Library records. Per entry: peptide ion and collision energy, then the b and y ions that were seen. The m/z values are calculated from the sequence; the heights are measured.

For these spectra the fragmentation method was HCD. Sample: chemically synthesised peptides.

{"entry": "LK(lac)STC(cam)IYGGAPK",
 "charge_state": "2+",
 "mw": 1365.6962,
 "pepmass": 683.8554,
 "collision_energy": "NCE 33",
 "mz": [147.113, 244.166, 314.207, 315.203, 372.224, 401.239, 429.246, 502.287, 526.758, 592.309, 705.393],
 "rel_int": [114, 918, 999, 146, 201, 306, 571, 19, 17, 705, 269],
 "label": ["y1", "y2", "b2", "y3", "y4", "b3", "y5", "b4", "b9 2+", "y6", "y7"]}

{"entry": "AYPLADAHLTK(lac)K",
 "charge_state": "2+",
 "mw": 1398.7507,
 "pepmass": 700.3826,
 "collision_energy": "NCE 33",
 "mz": [147.113, 235.108, 332.160, 347.229, 385.232, 442.745, 445.245, 448.277, 478.264, 516.282, 534.806, 561.361, 583.332, 664.864, 698.420, 769.457, 839.405, 884.484, 952.489, 955.521, 1068.605, 1165.658],
 "rel_int": [56, 86, 58, 70, 12, 10, 9, 109, 100, 8, 124, 99, 999, 45, 109, 149, 9, 187, 9, 493, 202, 350],
 "label": ["y1", "b2", "b3", "y2", "y6 2+", "y7 2+", "b4", "y3", "y8 2+", "b5", "y9 2+", "y4", "y10 2+", "y11 2+", "y5", "y6", "b8", "y7", "b9", "y8", "y9", "y10"]}

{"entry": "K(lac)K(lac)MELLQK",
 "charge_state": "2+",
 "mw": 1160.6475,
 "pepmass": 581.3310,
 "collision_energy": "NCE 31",
 "mz": [147.113, 275.171, 388.255, 401.239, 444.249, 501.340, 532.280, 630.382, 661.323, 761.423, 774.407, 887.491, 961.539, 1015.549],
 "rel_int": [999, 356, 346, 665, 74, 163, 250, 215, 368, 858, 340, 167, 246, 19],
 "label": ["y1", "y2", "y3", "b2", "b6 2+", "y4", "b3", "y5", "b4", "y6", "b5", "b6", "y7", "b7"]}

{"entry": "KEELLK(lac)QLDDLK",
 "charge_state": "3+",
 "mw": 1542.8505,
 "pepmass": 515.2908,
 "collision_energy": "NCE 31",
 "mz": [147.113, 258.145, 260.197, 302.171, 375.224, 387.187, 407.239, 466.258, 471.269, 490.251, 500.271, 522.800, 527.811, 579.342, 603.335, 613.356, 699.380, 708.385, 731.393, 813.472, 931.509, 941.530, 1044.594, 1054.614, 1157.678, 1169.641, 1284.668],
 "rel_int": [498, 292, 871, 53, 248, 152, 98, 126, 26, 601, 615, 39, 22, 3, 999, 768, 14, 2, 847, 263, 269, 99, 12, 1, 1, 3, 14],
 "label": ["y1", "b2", "y2", "y5 2+", "y3", "b3", "b6 2+", "y7 2+", "b7 2+", "y4", "b4", "y8 2+", "b8 2+", "y9 2+", "y5", "b5", "b11 2+", "y11 2+", "y6", "b6", "y7", "b7", "y8", "b8", "y9", "b9", "b10"]}

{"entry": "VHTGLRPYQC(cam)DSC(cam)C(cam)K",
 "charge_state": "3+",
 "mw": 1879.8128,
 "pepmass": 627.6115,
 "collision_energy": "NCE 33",
 "mz": [147.113, 237.135, 307.143, 338.182, 467.174, 508.288, 526.785, 554.206, 609.223, 664.314, 669.233, 687.273, 743.815, 772.326, 822.850, 829.264, 891.379, 957.322, 1217.438],
 "rel_int": [82, 628, 202, 48, 55, 8, 9, 182, 11, 14, 31, 19, 18, 307, 999, 53, 33, 22, 91],
 "label": ["y1", "b2", "y2", "b3", "y3", "b5", "b9 2+", "y4", "y9 2+", "b11 2+", "y5", "y10 2+", "y11 2+", "y12 2+", "y13 2+", "y6", "y14 2+", "y7", "y9"]}

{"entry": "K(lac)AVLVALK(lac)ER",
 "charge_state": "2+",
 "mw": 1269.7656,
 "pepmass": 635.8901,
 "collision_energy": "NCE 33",
 "mz": [175.119, 272.160, 304.162, 371.229, 484.313, 504.278, 583.381, 617.362, 654.419, 688.399, 787.467, 900.551, 999.620, 1070.657],
 "rel_int": [224, 626, 56, 999, 125, 104, 20, 207, 15, 713, 771, 982, 896, 312],
 "label": ["y1", "b2", "y2", "b3", "b4", "y3", "b5", "y4", "b6", "y5", "y6", "y7", "y8", "y9"]}

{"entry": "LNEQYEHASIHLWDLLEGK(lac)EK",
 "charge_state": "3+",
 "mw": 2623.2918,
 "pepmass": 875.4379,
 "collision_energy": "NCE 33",
 "mz": [147.113, 228.134, 276.155, 357.177, 476.271, 485.235, 533.293, 536.738, 595.309, 661.810, 662.336, 718.352, 720.380, 775.420, 868.905, 888.504, 924.486, 985.437, 989.007, 1003.531, 1046.510, 1070.539, 1072.469, 1185.553, 1189.610, 1199.090, 1256.111, 1302.694, 1322.612, 1435.696, 1439.753, 1552.837, 1639.869],
 "rel_int": [280, 516, 210, 278, 174, 81, 688, 59, 71, 485, 493, 213, 131, 371, 298, 512, 165, 115, 138, 606, 67, 79, 270, 317, 999, 104, 72, 366, 99, 55, 180, 60, 86],
 "label": ["y1", "b2", "y2", "b3", "y3", "b4", "y4", "b9 2+", "y9 2+", "b11 2+", "y5", "b12 2+", "y11 2+", "y6", "b14 2+", "y7", "y15 2+", "b8", "y16 2+", "y8", "b17 2+", "y17 2+", "b9", "b10", "y9", "y19 2+", "y20 2+", "y10", "b11", "b12", "y11", "y12", "y13"]}

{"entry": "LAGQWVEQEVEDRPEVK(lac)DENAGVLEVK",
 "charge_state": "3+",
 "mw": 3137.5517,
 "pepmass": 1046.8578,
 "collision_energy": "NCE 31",
 "mz": [147.113, 185.128, 242.150, 246.181, 370.208, 375.224, 488.308, 556.288, 637.335, 644.398, 655.356, 715.435, 770.873, 799.917, 819.400, 829.478, 877.968, 912.457, 933.455, 935.481, 958.520, 1000.003, 1033.513, 1049.537, 1114.058, 1140.568, 1178.087, 1242.609, 1248.088, 1269.611, 1273.663, 1292.143, 1382.675, 1385.182, 1477.723, 1513.241, 1754.928],
 "rel_int": [445, 999, 209, 165, 56, 34, 53, 15, 18, 2, 59, 5, 14, 20, 37, 5, 23, 30, 21, 22, 20, 35, 11, 60, 23, 12, 104, 218, 12, 7, 3, 115, 10, 87, 41, 15, 2],
 "label": ["y1", "b2", "b3", "y2", "b4", "y3", "y4", "b5", "y11 2+", "y6", "b6", "y7", "b13 2+", "y14 2+", "b14 2+", "y8", "y15 2+", "b8", "b16 2+", "y16 2+", "y9", "y17 2+", "b17 2+", "y18 2+", "y19 2+", "b10", "y20 2+", "y21 2+", "b21 2+", "b11", "y11", "y22 2+", "b24 2+", "y23 2+", "y25 2+", "y26 2+", "y15"]}

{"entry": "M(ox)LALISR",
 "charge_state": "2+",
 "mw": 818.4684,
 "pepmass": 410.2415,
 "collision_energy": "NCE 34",
 "mz": [175.119, 244.663, 261.127, 280.182, 332.164, 375.235, 488.319, 559.356, 672.440],
 "rel_int": [467, 12, 143, 9, 79, 303, 414, 999, 228],
 "label": ["y1", "y4 2+", "b2", "y5 2+", "b3", "y3", "y4", "y5", "y6"]}

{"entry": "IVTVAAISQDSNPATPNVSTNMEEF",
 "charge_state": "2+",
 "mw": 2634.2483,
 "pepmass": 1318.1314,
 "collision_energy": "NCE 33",
 "mz": [166.086, 213.160, 314.207, 484.313, 555.350, 668.434, 1167.499, 1436.636],
 "rel_int": [323, 161, 293, 342, 999, 330, 762, 236],
 "label": ["y1", "b2", "b3", "b5", "b6", "b7", "y10", "y13"]}

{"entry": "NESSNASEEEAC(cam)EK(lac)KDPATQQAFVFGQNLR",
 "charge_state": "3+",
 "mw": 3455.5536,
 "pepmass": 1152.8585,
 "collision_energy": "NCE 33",
 "mz": [175.119, 244.093, 331.125, 402.246, 587.326, 603.237, 734.394, 833.463, 910.476, 980.531, 1051.568, 1075.055, 1179.627, 1307.686, 1408.733, 1576.823, 1691.850],
 "rel_int": [329, 656, 216, 156, 569, 89, 999, 591, 137, 928, 735, 96, 592, 300, 220, 650, 172],
 "label": ["y1", "b2", "b3", "y3", "y5", "b6", "y6", "y7", "y16 2+", "y8", "y9", "y18 2+", "y10", "y11", "y12", "y14", "y15"]}

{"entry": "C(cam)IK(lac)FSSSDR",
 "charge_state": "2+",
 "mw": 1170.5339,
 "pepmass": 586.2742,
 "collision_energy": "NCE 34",
 "mz": [175.119, 290.146, 377.178, 449.717, 464.210, 474.238, 506.259, 551.242, 698.310, 898.427, 1011.511],
 "rel_int": [225, 18, 39, 30, 88, 17, 9, 397, 736, 999, 49],
 "label": ["y1", "y2", "y3", "y7 2+", "y4", "b3", "y8 2+", "y5", "y6", "y7", "y8"]}

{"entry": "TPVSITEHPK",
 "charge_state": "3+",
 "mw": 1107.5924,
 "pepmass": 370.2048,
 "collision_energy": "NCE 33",
 "mz": [147.113, 191.116, 199.108, 244.166, 298.176, 306.161, 362.703, 381.224, 385.208, 406.219, 455.753, 498.292, 510.267, 599.340, 611.315, 724.399, 811.431, 910.499],
 "rel_int": [189, 48, 194, 999, 105, 43, 34, 369, 163, 38, 16, 25, 214, 6, 934, 204, 586, 88],
 "label": ["y1", "y3 2+", "b2", "y2", "b3", "y5 2+", "y6 2+", "y3", "b4", "y7 2+", "y8 2+", "b5", "y4", "b6", "y5", "y6", "y7", "y8"]}

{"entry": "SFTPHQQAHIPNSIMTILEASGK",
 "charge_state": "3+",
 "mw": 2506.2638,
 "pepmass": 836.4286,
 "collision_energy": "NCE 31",
 "mz": [147.113, 204.134, 235.108, 246.127, 291.166, 362.203, 491.246, 517.744, 531.797, 570.267, 574.286, 604.330, 679.834, 680.861, 717.414, 818.462, 826.384, 845.412, 949.502, 952.478, 1034.480, 1038.039, 1062.586, 1086.565, 1137.089, 1147.564, 1149.618, 1263.661, 1358.660, 1360.714, 1558.776],
 "rel_int": [812, 298, 999, 22, 647, 835, 732, 946, 105, 179, 369, 428, 355, 680, 20, 662, 176, 52, 875, 368, 999, 444, 24, 159, 103, 544, 528, 450, 165, 792, 82],
 "label": ["y1", "y2", "b2", "y5 2+", "y3", "y4", "y5", "b9 2+", "y10 2+", "b5", "b10 2+", "y6", "b12 2+", "y13 2+", "y7", "y8", "b7", "b15 2+", "y9", "b17 2+", "b9", "y19 2+", "y10", "y20 2+", "y21 2+", "b10", "y11", "y12", "b12", "y13", "b14"]}